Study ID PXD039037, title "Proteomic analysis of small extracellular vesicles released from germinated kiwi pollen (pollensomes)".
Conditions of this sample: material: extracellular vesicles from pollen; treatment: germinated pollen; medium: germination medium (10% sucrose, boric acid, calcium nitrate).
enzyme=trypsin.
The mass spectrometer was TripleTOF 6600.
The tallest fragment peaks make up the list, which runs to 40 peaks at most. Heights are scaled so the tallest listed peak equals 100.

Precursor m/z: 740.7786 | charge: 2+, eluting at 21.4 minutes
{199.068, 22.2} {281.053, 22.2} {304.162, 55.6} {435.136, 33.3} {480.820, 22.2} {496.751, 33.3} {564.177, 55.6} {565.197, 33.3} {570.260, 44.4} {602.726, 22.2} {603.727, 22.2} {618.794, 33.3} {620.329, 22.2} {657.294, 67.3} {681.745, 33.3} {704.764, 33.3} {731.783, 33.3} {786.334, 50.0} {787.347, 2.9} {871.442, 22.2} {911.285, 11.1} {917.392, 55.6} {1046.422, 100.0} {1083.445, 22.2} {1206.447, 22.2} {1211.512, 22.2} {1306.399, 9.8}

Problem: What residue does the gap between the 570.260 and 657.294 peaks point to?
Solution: Observed difference: 87.034. Matching residue: serine (S). Residue mass: 87.032.

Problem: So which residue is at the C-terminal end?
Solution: Arginine, symbol R.

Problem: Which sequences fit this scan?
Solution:
- [Gln->pyro-Glu]-QYC[Carbamidomethyl]EMESHEER [0.99]

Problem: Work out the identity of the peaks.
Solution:
  304.162 y2
  570.260 y4
  657.294 y5
  786.334 y6
  917.392 y7
  1046.422 y8
  1206.447 y9
  603.727 y9(2+)
  435.136 b3
  564.177 b4
  911.285 b7
  731.783 precursor-H2O(2+)